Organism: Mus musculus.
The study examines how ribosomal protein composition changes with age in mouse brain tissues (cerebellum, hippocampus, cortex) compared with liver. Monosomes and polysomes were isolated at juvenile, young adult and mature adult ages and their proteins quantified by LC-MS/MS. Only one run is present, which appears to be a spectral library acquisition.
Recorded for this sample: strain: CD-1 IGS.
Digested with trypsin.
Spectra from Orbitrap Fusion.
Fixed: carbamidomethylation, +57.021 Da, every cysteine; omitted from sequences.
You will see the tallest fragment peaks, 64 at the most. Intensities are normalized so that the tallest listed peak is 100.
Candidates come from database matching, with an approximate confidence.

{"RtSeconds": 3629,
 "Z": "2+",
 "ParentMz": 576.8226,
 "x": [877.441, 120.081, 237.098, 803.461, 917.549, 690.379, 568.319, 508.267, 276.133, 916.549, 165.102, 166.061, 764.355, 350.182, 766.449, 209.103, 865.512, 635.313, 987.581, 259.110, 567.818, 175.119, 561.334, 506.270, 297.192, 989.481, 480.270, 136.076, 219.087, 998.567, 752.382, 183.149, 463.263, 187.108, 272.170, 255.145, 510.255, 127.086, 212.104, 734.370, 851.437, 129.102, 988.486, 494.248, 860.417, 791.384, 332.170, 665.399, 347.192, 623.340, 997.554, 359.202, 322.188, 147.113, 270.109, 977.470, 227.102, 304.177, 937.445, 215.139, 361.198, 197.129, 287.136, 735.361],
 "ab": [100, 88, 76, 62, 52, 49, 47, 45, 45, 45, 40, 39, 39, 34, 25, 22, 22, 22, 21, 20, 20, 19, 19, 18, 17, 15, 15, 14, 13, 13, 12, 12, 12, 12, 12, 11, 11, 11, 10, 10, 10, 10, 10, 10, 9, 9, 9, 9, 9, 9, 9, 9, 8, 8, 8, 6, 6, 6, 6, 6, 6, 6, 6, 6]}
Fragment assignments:
y1: 175.119
y5: 561.334
y6: 690.379
y7: 803.461
y8: 916.549
y9: 987.581
b1: 166.061
b2: 237.098
b3: 350.182
b4: 463.263
b2-H2O: 219.087
b3-H2O: 332.170
a2: 209.103
a3: 322.188
p-H2O^2: 567.818
Best hit: (+27.99)-HALLETALTR
Assignment confidence: likely, 80%
Next best: none of these (unlikely, 20%)
Neutral mass: 1151.631 Da